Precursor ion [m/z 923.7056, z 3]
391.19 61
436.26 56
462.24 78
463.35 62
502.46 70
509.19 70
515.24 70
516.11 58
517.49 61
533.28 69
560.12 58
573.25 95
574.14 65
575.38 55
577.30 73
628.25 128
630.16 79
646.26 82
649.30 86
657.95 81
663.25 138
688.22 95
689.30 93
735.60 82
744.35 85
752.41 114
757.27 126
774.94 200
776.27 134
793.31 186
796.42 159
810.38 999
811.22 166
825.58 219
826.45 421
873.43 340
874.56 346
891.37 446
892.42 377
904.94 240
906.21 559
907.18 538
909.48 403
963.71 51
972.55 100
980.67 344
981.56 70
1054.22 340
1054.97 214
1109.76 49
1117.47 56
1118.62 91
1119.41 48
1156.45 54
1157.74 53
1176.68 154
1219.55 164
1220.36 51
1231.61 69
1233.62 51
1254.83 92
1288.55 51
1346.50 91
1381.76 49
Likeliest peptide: SSSASNEFVPNTSDN(deam)NNNSNN(deam)HNM(ox)R (confidence 20%) / SSSASNEFVPNTSDNN(deam)NNSNN(deam)HNM(ox)R (confidence 10%) / SSSASNEFVPNTSDNNNNSN(deam)N(deam)HNM(ox)R (confidence 10%) / SSSASNEFVPNTSDN(deam)NNNSNNHN(deam)M(ox)R (confidence 5%) / anything else (confidence 55%)
Measured neutral mass: 2768.095 Da
Peak annotations under the best match: y3 436.26; y4 573.25; y5 688.22; y8++ 502.46; y9 1117.47; y10 1231.61; y11 1346.50; y13++ 774.94; y14++ 825.58; y17++ 980.67; y18++ 1054.22; y19++ 1118.62; y22++ 1254.83; b7 663.25; b8 810.38; b9 909.48; y15-H2O++ 873.43; b8-NH3 793.31; b9-H2O 891.37; b7-NH3 or b13-H2O++ 646.26; b8 isotope 811.22

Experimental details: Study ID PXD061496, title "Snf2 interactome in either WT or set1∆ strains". Sample organism: Saccharomyces cerevisiae. Sample details: material: Snf2-GFP affinity purification; extract: GFP nanobody pull-down, in-gel trypsin digest. The protease used was trypsin. The mass spectrometer used for acquisition was Orbitrap Fusion. Fragments were measured at unit resolution, so match them within 0.5 m/z.